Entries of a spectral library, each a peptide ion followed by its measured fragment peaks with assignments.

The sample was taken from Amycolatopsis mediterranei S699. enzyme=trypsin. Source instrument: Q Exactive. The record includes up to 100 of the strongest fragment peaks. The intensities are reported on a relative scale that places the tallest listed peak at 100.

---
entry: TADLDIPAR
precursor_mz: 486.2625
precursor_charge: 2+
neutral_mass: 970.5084
ions:
- {mz: 70.066, intensity: 66, ann: "Imm-P"}
- {mz: 72.081, intensity: 34}
- {mz: 74.061, intensity: 23, ann: "a1"}
- {mz: 84.045, intensity: 11}
- {mz: 84.081, intensity: 16}
- {mz: 85.011, intensity: 2}
- {mz: 86.097, intensity: 100, ann: "Imm-L/I"}
- {mz: 87.056, intensity: 3}
- {mz: 92.017, intensity: 6}
- {mz: 101.071, intensity: 10}
- {mz: 102.055, intensity: 7}
- {mz: 110.071, intensity: 14}
- {mz: 115.021, intensity: 2}
- {mz: 120.081, intensity: 8}
- {mz: 127.086, intensity: 3}
- {mz: 129.102, intensity: 26}
- {mz: 130.065, intensity: 6}
- {mz: 130.086, intensity: 3}
- {mz: 136.076, intensity: 10}
- {mz: 141.102, intensity: 3, ann: "int(PA-CO)"}
- {mz: 143.105, intensity: 2}
- {mz: 143.117, intensity: 30}
- {mz: 145.097, intensity: 55, ann: "a2"}
- {mz: 147.112, intensity: 12}
- {mz: 155.080, intensity: 12, ann: "b2-H2O"}
- {mz: 157.133, intensity: 3}
- {mz: 158.092, intensity: 3, ann: "y1-NH3"}
- {mz: 159.076, intensity: 6, ann: "int(AD-CO)"}
- {mz: 159.091, intensity: 3}
- {mz: 160.042, intensity: 2}
- {mz: 162.037, intensity: 7}
- {mz: 169.060, intensity: 2}
- {mz: 169.096, intensity: 2, ann: "int(PA)"}
- {mz: 169.133, intensity: 3}
- {mz: 171.112, intensity: 8}
- {mz: 173.092, intensity: 27, ann: "b2"}
- {mz: 173.128, intensity: 38}
- {mz: 175.119, intensity: 26, ann: "y1"}
- {mz: 178.053, intensity: 16}
- {mz: 180.060, intensity: 3}
- {mz: 183.112, intensity: 2}
- {mz: 183.148, intensity: 3}
- {mz: 185.128, intensity: 8}
- {mz: 185.165, intensity: 2}
- {mz: 187.071, intensity: 8, ann: "int(AD)"}
- {mz: 187.144, intensity: 10}
- {mz: 199.180, intensity: 18}
- {mz: 201.123, intensity: 19, ann: "int(DL-CO)"}
- {mz: 204.133, intensity: 3}
- {mz: 208.155, intensity: 8}
- {mz: 210.024, intensity: 28}
- {mz: 213.159, intensity: 3}
- {mz: 215.139, intensity: 6}
- {mz: 227.175, intensity: 3}
- {mz: 229.118, intensity: 3, ann: "int(DL)"}
- {mz: 230.149, intensity: 2}
- {mz: 231.097, intensity: 7}
- {mz: 246.154, intensity: 2, ann: "y2"}
- {mz: 268.164, intensity: 6}
- {mz: 270.108, intensity: 3, ann: "b3-H2O"}
- {mz: 284.159, intensity: 2}
- {mz: 288.118, intensity: 31, ann: "b3"}
- {mz: 303.691, intensity: 3}
- {mz: 317.216, intensity: 3}
- {mz: 320.152, intensity: 3}
- {mz: 326.180, intensity: 9, ann: "y3-NH3"}
- {mz: 342.140, intensity: 8}
- {mz: 343.207, intensity: 25, ann: "y3"}
- {mz: 344.144, intensity: 6, ann: "int(DLD)"}
- {mz: 357.213, intensity: 19}
- {mz: 378.221, intensity: 3}
- {mz: 401.209, intensity: 3}
- {mz: 401.716, intensity: 9}
- {mz: 428.739, intensity: 3}
- {mz: 429.718, intensity: 43}
- {mz: 446.254, intensity: 3}
- {mz: 456.293, intensity: 36, ann: "y4"}
- {mz: 556.251, intensity: 8}
- {mz: 571.319, intensity: 29, ann: "y5"}
- {mz: 591.271, intensity: 7}
- {mz: 600.300, intensity: 10}
- {mz: 608.295, intensity: 3}
- {mz: 616.358, intensity: 12}
- {mz: 628.806, intensity: 17}
- {mz: 639.290, intensity: 3}
- {mz: 649.825, intensity: 2}
- {mz: 658.382, intensity: 2}
- {mz: 684.403, intensity: 16, ann: "y6"}
- {mz: 687.362, intensity: 2}
- {mz: 704.354, intensity: 8}
- {mz: 705.372, intensity: 3}
- {mz: 713.414, intensity: 11}
- {mz: 745.385, intensity: 21}
- {mz: 761.377, intensity: 17}
- {mz: 770.387, intensity: 3}
- {mz: 799.429, intensity: 40, ann: "y7"}
- {mz: 801.407, intensity: 12}
- {mz: 858.453, intensity: 14}
- {mz: 859.436, intensity: 3}
- {mz: 870.461, intensity: 3, ann: "y8"}
Confidence in the match: 0.99

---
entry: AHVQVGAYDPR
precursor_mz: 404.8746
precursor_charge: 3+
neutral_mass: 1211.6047
ions:
- {mz: 84.045, intensity: 6, ann: "Imm-Q-NH3"}
- {mz: 84.081, intensity: 4}
- {mz: 86.097, intensity: 38}
- {mz: 87.055, intensity: 3}
- {mz: 88.039, intensity: 3, ann: "Imm-D"}
- {mz: 91.054, intensity: 2}
- {mz: 98.097, intensity: 1}
- {mz: 101.071, intensity: 5, ann: "Imm-Q"}
- {mz: 102.055, intensity: 5}
- {mz: 107.049, intensity: 1}
- {mz: 110.071, intensity: 10, ann: "Imm-H"}
- {mz: 112.087, intensity: 2, ann: "Imm-R-NH3"}
- {mz: 115.086, intensity: 2}
- {mz: 119.049, intensity: 1}
- {mz: 120.081, intensity: 5}
- {mz: 127.086, intensity: 3}
- {mz: 129.066, intensity: 3, ann: "int(GA)"}
- {mz: 129.102, intensity: 6}
- {mz: 130.086, intensity: 3}
- {mz: 131.081, intensity: 1}
- {mz: 136.076, intensity: 41, ann: "Imm-Y"}
- {mz: 140.082, intensity: 2}
- {mz: 143.118, intensity: 19}
- {mz: 147.044, intensity: 2}
- {mz: 147.113, intensity: 6}
- {mz: 148.075, intensity: 2}
- {mz: 154.086, intensity: 2}
- {mz: 155.080, intensity: 1}
- {mz: 157.133, intensity: 1}
- {mz: 158.092, intensity: 3, ann: "y1-NH3"}
- {mz: 159.076, intensity: 2}
- {mz: 171.113, intensity: 9}
- {mz: 171.149, intensity: 1}
- {mz: 173.092, intensity: 3}
- {mz: 175.119, intensity: 26, ann: "y1"}
- {mz: 178.053, intensity: 17}
- {mz: 192.076, intensity: 2}
- {mz: 193.097, intensity: 13}
- {mz: 193.611, intensity: 2}
- {mz: 197.128, intensity: 3}
- {mz: 201.087, intensity: 3}
- {mz: 204.621, intensity: 3}
- {mz: 207.112, intensity: 4}
- {mz: 209.103, intensity: 19, ann: "b2"}
- {mz: 215.139, intensity: 3}
- {mz: 228.134, intensity: 1, ann: "int(VQ)"}
- {mz: 233.091, intensity: 2}
- {mz: 237.135, intensity: 1, ann: "int(HV)"}
- {mz: 243.133, intensity: 2}
- {mz: 245.642, intensity: 3}
- {mz: 250.118, intensity: 4}
- {mz: 251.102, intensity: 1, ann: "int(YD-CO)"}
- {mz: 254.158, intensity: 5}
- {mz: 255.143, intensity: 4, ann: "y2-NH3"}
- {mz: 260.196, intensity: 2}
- {mz: 261.159, intensity: 1}
- {mz: 272.171, intensity: 100, ann: "y2"}
- {mz: 279.096, intensity: 5, ann: "int(YD)"}
- {mz: 300.155, intensity: 2}
- {mz: 306.119, intensity: 2}
- {mz: 306.179, intensity: 4}
- {mz: 308.171, intensity: 16, ann: "b3"}
- {mz: 312.176, intensity: 4}
- {mz: 325.197, intensity: 5}
- {mz: 345.224, intensity: 1}
- {mz: 364.670, intensity: 2}
- {mz: 365.194, intensity: 2, ann: "int(HVQ)"}
- {mz: 375.232, intensity: 1}
- {mz: 386.214, intensity: 8}
- {mz: 387.199, intensity: 3, ann: "y3"}
- {mz: 387.689, intensity: 3}
- {mz: 393.185, intensity: 4}
- {mz: 400.185, intensity: 1}
- {mz: 408.235, intensity: 3, ann: "a4"}
- {mz: 416.284, intensity: 1}
- {mz: 436.229, intensity: 26, ann: "b4"}
- {mz: 441.218, intensity: 4}
- {mz: 455.703, intensity: 3}
- {mz: 471.780, intensity: 1}
- {mz: 474.266, intensity: 8}
- {mz: 522.301, intensity: 3}
- {mz: 531.314, intensity: 5}
- {mz: 535.298, intensity: 3, ann: "b5"}
- {mz: 549.279, intensity: 2}
- {mz: 550.262, intensity: 5, ann: "y4"}
- {mz: 570.262, intensity: 5}
- {mz: 587.350, intensity: 2}
- {mz: 588.351, intensity: 3}
- {mz: 592.320, intensity: 7, ann: "b6"}
- {mz: 621.299, intensity: 3, ann: "y5"}
- {mz: 641.300, intensity: 5}
- {mz: 663.349, intensity: 3}
- {mz: 678.322, intensity: 6, ann: "y6"}
- {mz: 728.336, intensity: 9}
- {mz: 738.395, intensity: 2}
- {mz: 799.368, intensity: 7}
- {mz: 910.402, intensity: 1}
- {mz: 928.409, intensity: 4}
Confidence in the match: 0.99

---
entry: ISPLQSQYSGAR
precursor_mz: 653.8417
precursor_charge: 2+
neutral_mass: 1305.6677
ions:
- {mz: 92.016, intensity: 5}
- {mz: 101.071, intensity: 19, ann: "Imm-Q"}
- {mz: 129.102, intensity: 9}
- {mz: 145.097, intensity: 8}
- {mz: 147.112, intensity: 6}
- {mz: 173.091, intensity: 9}
- {mz: 173.128, intensity: 30, ann: "a2"}
- {mz: 175.119, intensity: 20, ann: "y1"}
- {mz: 178.052, intensity: 16}
- {mz: 183.149, intensity: 79, ann: "int(PL-CO)"}
- {mz: 191.066, intensity: 9}
- {mz: 201.122, intensity: 11, ann: "b2"}
- {mz: 208.615, intensity: 15}
- {mz: 210.025, intensity: 26}
- {mz: 211.144, intensity: 42, ann: "int(PL)"}
- {mz: 280.167, intensity: 7, ann: "b3-H2O"}
- {mz: 298.172, intensity: 6, ann: "b3"}
- {mz: 303.176, intensity: 6, ann: "y3"}
- {mz: 339.201, intensity: 27, ann: "int(PLQ)"}
- {mz: 390.209, intensity: 11, ann: "y4"}
- {mz: 426.234, intensity: 6, ann: "int(SPLQ)"}
- {mz: 439.711, intensity: 8, ann: "y8-H2O²⁺"}
- {mz: 492.292, intensity: 9}
- {mz: 542.993, intensity: 7}
- {mz: 543.806, intensity: 6}
- {mz: 545.269, intensity: 9, ann: "y10-NH3²⁺"}
- {mz: 553.274, intensity: 35, ann: "y5"}
- {mz: 553.781, intensity: 100, ann: "y10²⁺"}
- {mz: 597.294, intensity: 9, ann: "y11²⁺"}
- {mz: 601.316, intensity: 70}
- {mz: 681.325, intensity: 26, ann: "y6"}
- {mz: 751.333, intensity: 7, ann: "y7-NH3"}
- {mz: 768.361, intensity: 96, ann: "y7"}
- {mz: 794.375, intensity: 12}
- {mz: 879.395, intensity: 18, ann: "y8-NH3"}
- {mz: 896.421, intensity: 94, ann: "y8"}
- {mz: 1009.512, intensity: 32, ann: "y9"}
- {mz: 1106.543, intensity: 43, ann: "y10"}
Confidence in the match: 0.99